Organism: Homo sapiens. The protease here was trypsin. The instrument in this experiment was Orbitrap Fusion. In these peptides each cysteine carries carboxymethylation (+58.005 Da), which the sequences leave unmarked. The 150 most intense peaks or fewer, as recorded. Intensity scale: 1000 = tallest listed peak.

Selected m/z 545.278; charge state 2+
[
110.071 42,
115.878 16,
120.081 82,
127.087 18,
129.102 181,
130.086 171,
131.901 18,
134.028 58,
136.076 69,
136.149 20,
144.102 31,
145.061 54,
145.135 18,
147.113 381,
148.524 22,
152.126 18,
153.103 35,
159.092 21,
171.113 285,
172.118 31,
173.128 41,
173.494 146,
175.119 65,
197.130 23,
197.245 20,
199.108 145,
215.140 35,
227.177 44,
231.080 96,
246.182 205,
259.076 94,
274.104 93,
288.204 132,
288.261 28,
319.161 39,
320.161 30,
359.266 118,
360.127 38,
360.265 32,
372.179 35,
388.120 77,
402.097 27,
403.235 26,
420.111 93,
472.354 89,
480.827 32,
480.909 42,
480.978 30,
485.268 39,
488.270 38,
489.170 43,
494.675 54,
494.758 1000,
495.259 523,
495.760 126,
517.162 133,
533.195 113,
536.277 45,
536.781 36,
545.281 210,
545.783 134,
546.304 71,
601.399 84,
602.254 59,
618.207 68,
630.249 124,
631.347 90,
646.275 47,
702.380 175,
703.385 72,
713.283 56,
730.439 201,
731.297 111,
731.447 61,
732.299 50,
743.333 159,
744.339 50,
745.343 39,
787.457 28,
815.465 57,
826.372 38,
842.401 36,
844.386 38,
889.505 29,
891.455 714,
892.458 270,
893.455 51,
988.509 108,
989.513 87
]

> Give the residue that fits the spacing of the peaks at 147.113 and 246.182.
The two peaks differ by 99.069; this matches valine (V), residue mass 99.068.

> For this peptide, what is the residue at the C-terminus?
K (lysine).

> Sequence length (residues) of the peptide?
Residue count: 9.

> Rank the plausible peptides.
TPCEEILVK (prob. 99%)

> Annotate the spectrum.
129.102 = y1-18, 130.086 = y1-17, 147.113 = y1, 171.113 = a2, 172.118 = a2 iso1, 199.108 = b2, 227.177 = IL internal, 231.080 = PC-28 internal, 246.182 = y2, 259.076 = PC internal, 359.266 = y3, 360.127 = b3, 372.179 = EEI internal, 388.120 = PCE internal, 402.097 = CEE-18 internal, 420.111 = CEE internal, 472.354 = y4, 489.170 = b4, 494.758 = y8^2, 495.259 = y8^2 iso1, 495.760 = y8^2 iso2, 517.162 = PCEE internal, 533.195 = CEEI internal, 536.277 = precursor-18^2, 536.781 = precursor-18^2 iso1, 545.281 = precursor^2, 545.783 = precursor^2 iso1, 601.399 = y5, 618.207 = b5, 630.249 = PCEEI internal, 713.283 = b6-18, 730.439 = y6, 731.297 = b6, 731.447 = y6 iso1, 732.299 = b6 iso1, 743.333 = PCEEIL internal, 744.339 = PCEEIL internal iso1, 745.343 = PCEEIL internal iso2, 826.372 = b7-18, 844.386 = b7, 891.455 = y7, 892.458 = y7 iso1, 893.455 = y7 iso2, 988.509 = y8, 989.513 = y8 iso1

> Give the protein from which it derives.
Filamin-A (FLNA, P21333), residues 2599 to 2607.